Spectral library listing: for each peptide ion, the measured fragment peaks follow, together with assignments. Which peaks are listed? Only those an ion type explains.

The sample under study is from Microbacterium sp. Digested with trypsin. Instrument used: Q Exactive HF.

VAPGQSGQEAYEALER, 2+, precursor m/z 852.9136
155.0812,9 <PG internal>
175.1187,31 <y1>
283.1399,64 <PGQ internal>
488.2823,37 <y4>
617.3265,13 <y5>
759.3384,10 <y14-17^2+>
767.8589,99 <y14^2+>
780.3920,30 <y6>
980.4628,50 <y8>
1108.5236,24 <y9>
1165.5509,49 <y10>
1252.5771,100 <y11>
1437.6515,35 <y13>
1534.6880,10 <y14>
Confidence in the match: near certain